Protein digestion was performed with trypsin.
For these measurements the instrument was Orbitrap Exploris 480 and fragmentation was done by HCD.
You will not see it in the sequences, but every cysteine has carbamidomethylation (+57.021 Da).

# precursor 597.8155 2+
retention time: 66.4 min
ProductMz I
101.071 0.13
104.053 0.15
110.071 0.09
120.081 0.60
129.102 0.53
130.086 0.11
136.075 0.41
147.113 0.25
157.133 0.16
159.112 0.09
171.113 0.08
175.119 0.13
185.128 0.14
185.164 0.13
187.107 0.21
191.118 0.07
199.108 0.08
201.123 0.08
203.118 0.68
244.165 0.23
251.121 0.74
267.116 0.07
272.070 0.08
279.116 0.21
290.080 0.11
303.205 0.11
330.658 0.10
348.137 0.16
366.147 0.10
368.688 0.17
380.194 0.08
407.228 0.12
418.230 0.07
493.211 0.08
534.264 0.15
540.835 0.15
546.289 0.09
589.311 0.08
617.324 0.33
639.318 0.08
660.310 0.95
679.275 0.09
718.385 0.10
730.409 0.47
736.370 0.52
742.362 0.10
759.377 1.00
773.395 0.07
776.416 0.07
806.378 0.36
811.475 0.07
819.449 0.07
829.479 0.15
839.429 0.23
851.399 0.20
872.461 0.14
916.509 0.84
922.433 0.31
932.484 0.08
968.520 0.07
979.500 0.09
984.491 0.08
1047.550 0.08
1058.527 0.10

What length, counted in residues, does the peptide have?
The peptide has 11 residues.

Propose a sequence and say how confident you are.
1) FMSVLAQDGVK: 99%

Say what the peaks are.
101.071 -> imm. Q; 104.053 -> imm. M; 120.081 -> imm. F; 129.102 -> y1-H2O+; 130.086 -> y1-NH3+; 147.113 -> y1+; 157.133 -> internal-LA-CO; 159.112 -> internal-SV-CO; 185.128 -> internal-LA; 187.107 -> internal-SV; 251.121 -> a2+; 279.116 -> b2+; 303.205 -> y3+; 348.137 -> b3-H2O+; 366.147 -> b3+; 418.230 -> y4+; 546.289 -> y5+; 617.324 -> y6+; 730.409 -> y7+; 829.479 -> y8+; 916.509 -> y9+; 1047.550 -> y10+
Probably mixed in: QRPYDVIADPTMYPK [z=3] - 244.165 -> y2+; 407.228 -> y3+; 639.318 -> y5+; 660.310 -> b5+; 736.370 -> y6+; 759.377 -> b6+; 851.399 -> y7+; 872.461 -> b7+; 922.433 -> y8+; 1058.527 -> b9+